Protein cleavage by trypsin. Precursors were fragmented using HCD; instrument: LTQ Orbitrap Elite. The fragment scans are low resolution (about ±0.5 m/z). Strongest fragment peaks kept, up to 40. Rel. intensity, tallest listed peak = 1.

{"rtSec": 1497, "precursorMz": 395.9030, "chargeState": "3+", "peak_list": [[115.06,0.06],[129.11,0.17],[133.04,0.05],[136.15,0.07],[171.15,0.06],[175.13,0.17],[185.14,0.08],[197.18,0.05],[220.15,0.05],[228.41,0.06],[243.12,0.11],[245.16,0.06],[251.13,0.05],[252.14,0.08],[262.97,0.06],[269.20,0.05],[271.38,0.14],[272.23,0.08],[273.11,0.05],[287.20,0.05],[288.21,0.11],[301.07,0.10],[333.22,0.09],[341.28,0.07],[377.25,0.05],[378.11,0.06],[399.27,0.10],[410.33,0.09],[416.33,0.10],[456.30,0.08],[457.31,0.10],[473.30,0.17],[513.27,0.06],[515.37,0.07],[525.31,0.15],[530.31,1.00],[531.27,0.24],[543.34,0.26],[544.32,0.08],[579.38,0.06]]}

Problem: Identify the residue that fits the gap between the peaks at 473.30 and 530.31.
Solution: Between the peaks lies a gap of 57.01, matching glycine (G), for which the residue mass is 57.02.

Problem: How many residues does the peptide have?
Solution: 11 residues.

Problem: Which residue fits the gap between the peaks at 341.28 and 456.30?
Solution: The interval measures 115.02 and matches aspartate (D), residue mass 115.03.

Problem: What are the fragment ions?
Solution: b3++ 171.15; y1 175.13; y2 288.21; b3 341.28; y3-NH3 399.27; y3 416.33; b4 456.30; y4 473.30; y5-NH3 513.27; b5-H2O 525.31; y5 530.31; y5 M+1 531.27; b5 543.34; b5 M+1 544.32

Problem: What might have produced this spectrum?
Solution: KVLDSLGGQIR
Probability correct: 99%
Close rivals: none